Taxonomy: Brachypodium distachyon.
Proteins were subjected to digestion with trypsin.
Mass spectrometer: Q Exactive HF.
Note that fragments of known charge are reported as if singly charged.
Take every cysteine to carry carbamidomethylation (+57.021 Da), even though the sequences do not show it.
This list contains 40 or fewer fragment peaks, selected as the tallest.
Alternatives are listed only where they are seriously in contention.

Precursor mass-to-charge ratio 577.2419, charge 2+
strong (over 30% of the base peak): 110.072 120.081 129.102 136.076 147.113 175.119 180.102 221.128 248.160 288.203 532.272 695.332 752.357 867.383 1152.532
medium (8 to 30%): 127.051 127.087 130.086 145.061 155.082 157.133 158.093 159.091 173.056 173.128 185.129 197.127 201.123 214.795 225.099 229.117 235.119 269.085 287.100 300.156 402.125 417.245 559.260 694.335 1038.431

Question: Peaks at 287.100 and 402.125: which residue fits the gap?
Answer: Observed difference: 115.025. Matching residue: aspartate (D). Residue mass: 115.027.

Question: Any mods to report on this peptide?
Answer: Modified: yes (deamidation on N1).

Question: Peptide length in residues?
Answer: Peptide length = 10 residues.

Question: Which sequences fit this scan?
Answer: N[Deamidated]GNDGYDEIR [99%]

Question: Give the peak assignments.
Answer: 175.119 = y1; 288.203 = y2; 417.245 = y3; 532.272 = y4; 695.332 = y5; 752.357 = y6; 867.383 = y7; 173.056 = b2; 287.100 = b3; 402.125 = b4; 158.093 = y1-NH3; 269.085 = b3-H2O; 145.061 = a2; 136.076 = imm. Y

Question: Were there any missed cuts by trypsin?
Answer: None were missed.

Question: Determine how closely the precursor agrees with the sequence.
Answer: Compared with the calculated m/z (577.2414), the error amounts to +0.8 ppm.